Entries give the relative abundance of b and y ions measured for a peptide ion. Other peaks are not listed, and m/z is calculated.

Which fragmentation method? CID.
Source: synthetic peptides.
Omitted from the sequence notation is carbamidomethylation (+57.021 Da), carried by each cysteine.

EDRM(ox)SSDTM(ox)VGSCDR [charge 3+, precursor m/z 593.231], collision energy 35
175.12:5 y1+
201.09:1 b3++
245.08:1 b2+
269.11:1 y4++
290.15:4 y2+
297.62:1 y5++
318.13:1 b5++
347.15:8 y6++
361.64:1 b6++
401.18:2 b3+
419.16:5 b7++
420.67:19 y7++
450.18:13 y3+
469.68:10 b8++
471.19:21 y8++
528.71:20 y9++
537.21:100 y4+
543.20:57 b9++
548.21:8 b4+
572.22:64 y10++
592.73:1 b10++
594.23:2 y5+
615.74:3 y11++
621.24:16 b11++
635.25:3 b5+
664.76:5 b12++
693.30:53 y6+
722.28:7 b6+
744.77:3 b13++
767.31:4 y13++
802.29:12 b14++
824.82:3 y14++
837.30:13 b7+
840.33:10 y7+
938.35:7 b8+
941.38:3 y8+
1056.41:9 y9+
1085.39:6 b9+
1143.44:1 y10+
1184.46:1 b10+
1241.48:1 b11+

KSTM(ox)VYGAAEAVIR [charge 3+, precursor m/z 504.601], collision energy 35
159.09:2 b3++
175.12:14 y1+
216.13:2 b2+
282.15:3 b5++
288.20:27 y2+
294.18:11 y5++
317.18:4 b3+
329.70:19 y6++
363.68:12 b6++
365.22:7 y7++
387.27:63 y3+
392.19:8 b7++
393.73:10 y8++
427.71:27 b8++
458.31:71 y4+
463.23:83 b9++
464.22:12 b4+
475.26:12 y9++
524.79:6 y10++
527.75:84 b10++
563.27:100 b11++
563.29:100 b5+
587.35:60 y5+
598.31:9 y11++
612.80:27 b12++
648.83:13 y12++
658.39:28 y6+
669.34:30 b13++
692.35:6 y13++
726.35:15 b6+
729.43:6 y7+
783.37:8 b7+
786.45:11 y8+
854.41:17 b8+
925.44:10 b9+
949.51:1 y9+
1054.49:1 b10+
1125.52:2 b11+

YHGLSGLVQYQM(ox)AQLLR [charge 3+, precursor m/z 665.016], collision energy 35
201.15:1 y3++
236.12:1 b4++
265.18:1 y4++
288.20:33 y2+
301.13:5 b2+
308.15:1 b6++
358.15:3 b3+
364.69:2 b7++
374.21:7 y6++
401.29:45 y3+
414.22:20 b8++
438.24:17 y7++
471.24:3 b4+
478.25:26 b9++
519.77:36 y8++
529.35:30 y4+
558.27:4 b5+
559.79:49 b10++
583.80:60 y9++
600.38:47 y5+
615.29:6 b6+
633.34:35 y10++
697.33:38 b12++
718.39:5 y12++
728.37:33 b7+
732.85:36 b13++
747.42:52 y6+
796.88:63 b14++
818.45:5 y14++
827.44:50 b8+
846.96:10 y15++
853.42:94 b15++
875.48:46 y7+
909.96:100 b16++
915.49:1 y16++
955.50:44 b9+
1038.54:36 y8+
1118.56:12 b10+
1166.60:5 y9+
1246.62:5 b11+
1265.67:1 y10+
1464.69:1 b13+